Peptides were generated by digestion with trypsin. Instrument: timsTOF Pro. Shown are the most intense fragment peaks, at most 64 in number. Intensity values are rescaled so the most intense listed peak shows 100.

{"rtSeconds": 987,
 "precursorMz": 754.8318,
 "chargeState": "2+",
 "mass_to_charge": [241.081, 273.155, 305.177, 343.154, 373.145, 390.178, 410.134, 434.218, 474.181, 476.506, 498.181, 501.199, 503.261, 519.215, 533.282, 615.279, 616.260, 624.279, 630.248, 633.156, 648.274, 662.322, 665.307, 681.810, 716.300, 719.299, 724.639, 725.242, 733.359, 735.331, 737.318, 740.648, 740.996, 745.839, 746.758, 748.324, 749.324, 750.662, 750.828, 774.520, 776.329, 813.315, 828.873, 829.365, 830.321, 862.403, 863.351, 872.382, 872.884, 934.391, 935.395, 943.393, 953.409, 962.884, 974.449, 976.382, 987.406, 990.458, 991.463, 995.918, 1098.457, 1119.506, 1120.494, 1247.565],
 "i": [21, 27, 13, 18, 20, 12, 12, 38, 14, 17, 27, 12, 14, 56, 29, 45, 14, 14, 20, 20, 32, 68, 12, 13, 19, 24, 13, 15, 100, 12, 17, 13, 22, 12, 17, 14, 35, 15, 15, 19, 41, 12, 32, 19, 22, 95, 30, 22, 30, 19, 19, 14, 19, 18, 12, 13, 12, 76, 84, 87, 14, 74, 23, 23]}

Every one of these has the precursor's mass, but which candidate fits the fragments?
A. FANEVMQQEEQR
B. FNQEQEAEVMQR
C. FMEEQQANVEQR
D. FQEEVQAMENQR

Choice B, FNQEQEAEVMQR. Tally of matched b and y ions: 0 for A, 13 for B, 0 for C and 0 for D.

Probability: 0.99
Fragment annotation: 434.218 y3 | 533.282 y4 | 662.322 y5 | 733.359 y6 | 862.403 y7 | 990.458 y8 | 1119.506 y9 | 1247.565 y10 | 624.279 y10^2+ | 390.178 b3 | 519.215 b4 | 776.329 b6 | 976.382 b8 | 615.279 y10-18^2+ | 373.145 b3-17 | 501.199 b4-18 | 630.248 b5-17 | 830.321 b7-17 | 748.324 a6 | 745.839 precursor-18^2+ | 991.463 y8 M+1